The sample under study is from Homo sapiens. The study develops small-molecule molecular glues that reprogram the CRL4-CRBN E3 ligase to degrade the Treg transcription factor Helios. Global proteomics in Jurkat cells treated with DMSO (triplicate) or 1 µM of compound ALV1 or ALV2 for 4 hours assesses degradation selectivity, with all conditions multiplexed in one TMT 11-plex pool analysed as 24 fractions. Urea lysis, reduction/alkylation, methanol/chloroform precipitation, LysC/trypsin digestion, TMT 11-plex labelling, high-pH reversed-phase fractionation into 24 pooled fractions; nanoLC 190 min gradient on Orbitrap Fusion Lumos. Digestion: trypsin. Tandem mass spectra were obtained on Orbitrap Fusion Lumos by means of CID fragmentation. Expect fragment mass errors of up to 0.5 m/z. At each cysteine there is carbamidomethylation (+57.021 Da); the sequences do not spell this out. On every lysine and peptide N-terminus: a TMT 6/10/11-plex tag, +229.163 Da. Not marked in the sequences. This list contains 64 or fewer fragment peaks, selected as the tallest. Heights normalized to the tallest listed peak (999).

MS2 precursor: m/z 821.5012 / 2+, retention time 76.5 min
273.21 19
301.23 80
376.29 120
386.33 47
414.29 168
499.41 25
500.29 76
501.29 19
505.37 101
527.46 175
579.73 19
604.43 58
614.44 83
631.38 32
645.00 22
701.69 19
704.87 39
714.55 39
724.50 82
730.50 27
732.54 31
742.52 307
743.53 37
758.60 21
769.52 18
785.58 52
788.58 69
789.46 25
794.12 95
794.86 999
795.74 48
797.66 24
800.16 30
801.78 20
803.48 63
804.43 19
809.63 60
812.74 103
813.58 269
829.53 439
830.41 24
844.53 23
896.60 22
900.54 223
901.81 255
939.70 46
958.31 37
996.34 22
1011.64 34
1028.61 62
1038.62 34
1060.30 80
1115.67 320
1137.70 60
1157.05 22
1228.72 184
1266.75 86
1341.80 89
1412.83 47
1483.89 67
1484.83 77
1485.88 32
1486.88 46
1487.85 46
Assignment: AIISQAPQVEK
Probability: 99%
Elemental formula: C68[13C]8H130N16[15N]2O21
Theoretical neutral mass: 1640.9867 Da
Error: +0.7 ppm
Backbone bonds with an ion: 10 of 10
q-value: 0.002
Source protein: Tyrosine-protein kinase ZAP-70 (ZAP70, P43403)
Protein positions: 141-151
Species: Homo sapiens
Precursor neutral mass: 1640.988 Da
Annotated peaks: 829.53 y5, 1115.67 y8, 742.52 b5, 813.58 b6, 900.54 y6, 1228.72 y9, 527.46 b3, 414.29 b2, 376.29 y1, 812.74 precursor-H2O^2, 505.37 y2, 1341.80 y10, 1266.75 b10, 614.44 b4, 724.50 b5-H2O, 301.23 b1, 1028.61 y7, 1137.70 b9, 604.43 y3, 785.58 a6, 386.33 a2, 743.53 b5 13C, 1038.62 b8, 1011.64 y7-NH3, 732.54 y4, 499.41 a3, 830.41 y5 13C, 273.21 a1